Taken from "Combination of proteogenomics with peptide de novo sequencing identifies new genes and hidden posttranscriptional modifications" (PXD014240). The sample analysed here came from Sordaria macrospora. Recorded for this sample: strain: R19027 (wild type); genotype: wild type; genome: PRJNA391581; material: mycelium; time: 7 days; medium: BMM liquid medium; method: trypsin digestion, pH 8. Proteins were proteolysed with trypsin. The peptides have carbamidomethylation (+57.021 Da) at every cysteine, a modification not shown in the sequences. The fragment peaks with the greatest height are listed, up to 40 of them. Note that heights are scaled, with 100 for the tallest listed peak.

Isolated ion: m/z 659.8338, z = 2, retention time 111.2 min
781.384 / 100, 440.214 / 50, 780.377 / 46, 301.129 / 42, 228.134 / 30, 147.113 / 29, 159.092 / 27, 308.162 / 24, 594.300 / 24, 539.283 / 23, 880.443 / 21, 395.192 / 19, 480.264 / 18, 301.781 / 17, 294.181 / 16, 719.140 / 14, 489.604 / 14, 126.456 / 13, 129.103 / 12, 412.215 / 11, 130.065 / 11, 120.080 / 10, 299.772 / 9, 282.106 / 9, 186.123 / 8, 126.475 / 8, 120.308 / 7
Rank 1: [Gln->pyro-Glu]-QTLNVWNWFK (99%)
Modified residues: cyclisation to pyroglutamate on the N-terminus; Formula: C65H87N15O15; Theoretical neutral mass: 1317.6506 Da; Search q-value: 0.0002; Organism: Sordaria macrospora; Stretches of unproven order: Q1-N4
Annotated peaks:
147.113,y1
294.181,y2
480.264,y3
594.300,y4
780.377,y5
440.214,b4
539.283,b5
129.103,y1-H2O
308.162,b3-H2O
228.134,internal-LN
301.129,internal-WN
120.080,immonium F
159.092,immonium W